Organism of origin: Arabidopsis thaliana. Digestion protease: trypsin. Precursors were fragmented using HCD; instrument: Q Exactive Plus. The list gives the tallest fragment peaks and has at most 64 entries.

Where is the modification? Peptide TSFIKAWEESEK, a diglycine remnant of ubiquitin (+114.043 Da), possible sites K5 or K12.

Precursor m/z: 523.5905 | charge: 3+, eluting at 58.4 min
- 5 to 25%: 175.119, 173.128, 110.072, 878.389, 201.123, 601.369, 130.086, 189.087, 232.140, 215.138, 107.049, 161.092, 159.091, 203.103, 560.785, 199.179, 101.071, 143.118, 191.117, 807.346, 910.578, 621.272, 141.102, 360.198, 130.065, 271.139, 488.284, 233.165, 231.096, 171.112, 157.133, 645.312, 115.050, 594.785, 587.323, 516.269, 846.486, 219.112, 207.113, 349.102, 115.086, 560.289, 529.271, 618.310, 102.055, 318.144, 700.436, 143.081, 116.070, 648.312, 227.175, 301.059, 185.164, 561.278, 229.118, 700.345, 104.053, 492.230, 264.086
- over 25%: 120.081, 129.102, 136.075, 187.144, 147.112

Answer: K5 (TSFIK[GG]AWEESEK). Fits K5, not K12: y1 at 147.112, y6 at 807.346 and y7 at 878.389.

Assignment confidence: high, 99%
Ions assigned:
* 102.055 = imm E
* 120.081 = imm F
* 129.102 = y1-H2O
* 130.086 = y1-NH3
* 147.112 = y1
* 159.091 = imm W
* 161.092 = a2
* 189.087 = b2
* 318.144 = b3-H2O
* 492.230 = y4
* 594.785 = b9-H2O²⁺
* 621.272 = y5
* 807.346 = y6
* 878.389 = y7